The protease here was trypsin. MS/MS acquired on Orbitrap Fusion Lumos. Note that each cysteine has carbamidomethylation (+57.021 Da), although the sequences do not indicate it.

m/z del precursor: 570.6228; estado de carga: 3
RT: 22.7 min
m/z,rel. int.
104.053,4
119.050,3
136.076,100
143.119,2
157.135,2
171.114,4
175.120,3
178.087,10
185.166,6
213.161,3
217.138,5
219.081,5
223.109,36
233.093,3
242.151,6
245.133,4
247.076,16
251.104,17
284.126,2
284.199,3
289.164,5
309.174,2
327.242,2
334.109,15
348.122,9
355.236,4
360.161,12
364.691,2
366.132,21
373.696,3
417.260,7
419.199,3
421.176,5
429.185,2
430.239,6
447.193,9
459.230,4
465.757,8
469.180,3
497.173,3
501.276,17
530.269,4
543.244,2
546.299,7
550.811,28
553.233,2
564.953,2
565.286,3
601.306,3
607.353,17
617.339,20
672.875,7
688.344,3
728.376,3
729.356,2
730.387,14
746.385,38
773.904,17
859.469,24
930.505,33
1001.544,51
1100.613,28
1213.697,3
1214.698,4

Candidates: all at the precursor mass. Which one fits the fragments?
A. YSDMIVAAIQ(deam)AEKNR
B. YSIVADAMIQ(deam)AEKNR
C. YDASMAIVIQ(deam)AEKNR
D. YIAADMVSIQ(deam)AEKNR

Answer: A, YSDMIVAAIQ(deam)AEKNR. Compare the matched b and y ions: 24 for A, 13 for B, 11 for C and 11 for D.

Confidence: 99%
Assignments: 136.076 [imm. Y]; 1001.544 [y9]; 746.385 [y6]; 223.109 [a2]; 930.505 [y8]; 550.811 [y10^2]; 1100.613 [y10]; 859.469 [y7]; 366.132 [b3]; 617.339 [y5]; 773.904 [y14^2]; 501.276 [y9^2]; 607.353 [y11^2]; 251.104 [b2]; 247.076 [int. DM]; 334.109 [int. SDM]; 730.387 [y13^2]; 360.161 [int. DMI]; 348.122 [b3-H2O]; 447.193 [int. SDMI]; 465.757 [y8^2]; 417.260 [y3]; 546.299 [y4]; 672.875 [y12^2]; 430.239 [y7^2]; 242.151 [int. VAA]; 185.166 [int. IV-CO]; 217.138 [int. MI-CO]; 219.081 [int. DM-CO]; 289.164 [y2]; 245.133 [int. MI]; 104.053 [imm. M]; 459.230 [int. DMIV]; 355.236 [int. IVAA]; 1214.698 [y11 iso1]; 171.114 [int. VA]; 728.376 [y6-H2O]; 213.161 [int. IV]; 175.120 [y1]; 373.696 [y6^2]; 1213.697 [y11]; 284.199 [int. IVA]; 565.286 [precursor-NH3^3 iso1]; 469.180 [a4]; 233.093 [b2-H2O]; 497.173 [b4]; 364.691 [y6-H2O^2]; 564.953 [precursor-NH3^3]; 309.174 [y5^2]; 729.356 [y6-NH3]; 143.119 [int. VA-CO]